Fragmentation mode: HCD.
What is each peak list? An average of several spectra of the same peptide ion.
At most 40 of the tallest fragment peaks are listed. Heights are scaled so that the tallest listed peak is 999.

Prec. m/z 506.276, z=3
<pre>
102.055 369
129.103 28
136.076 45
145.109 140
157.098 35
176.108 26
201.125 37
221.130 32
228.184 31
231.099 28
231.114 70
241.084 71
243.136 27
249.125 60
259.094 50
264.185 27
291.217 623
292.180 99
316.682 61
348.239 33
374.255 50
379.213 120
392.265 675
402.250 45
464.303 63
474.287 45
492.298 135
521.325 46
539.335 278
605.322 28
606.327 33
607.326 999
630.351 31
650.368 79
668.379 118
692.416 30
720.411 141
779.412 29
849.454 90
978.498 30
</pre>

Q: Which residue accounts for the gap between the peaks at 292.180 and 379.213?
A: The two peaks differ by 87.033; this matches serine (S), residue mass 87.032.

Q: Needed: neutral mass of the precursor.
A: From (m/z − 1.00728) × 3 we get 1515.806 Da.

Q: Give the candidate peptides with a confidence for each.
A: [+144.1021]-FSIDIEEFTK[+144.1021] (0.99)

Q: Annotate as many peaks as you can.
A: 291.217 = y1+, 392.265 = y2+, 539.335 = y3+, 668.379 = y4+, 292.180 = b1+, 379.213 = b2+, 492.298 = b3+, 607.326 = b4+, 720.411 = b5+, 849.454 = b6+, 978.498 = b7+, 374.255 = y2-H2O+, 521.325 = y3-H2O+, 650.368 = y4-H2O+, 779.412 = y5-H2O+, 474.287 = b3-H2O+, 264.185 = a1+, 464.303 = a3+, 692.416 = a5+, 201.125 = internal SI, 221.130 = internal FT-CO, 231.099 = internal EE-CO, 231.114 = internal FT-H2O, 241.084 = internal EE-H2O, 243.136 = internal IE, 249.125 = internal FT, 259.094 = internal EE, 102.055 = imm(E), 145.109 = whole tag

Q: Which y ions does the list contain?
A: y1, y2, y3 and y4.

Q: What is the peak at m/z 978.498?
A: The signal at m/z 978.498 is annotated b7+: the first 7 residues (FSIDIEE), charge 1+.

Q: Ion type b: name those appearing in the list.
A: b1, b2, b3, b4, b5, b6 and b7.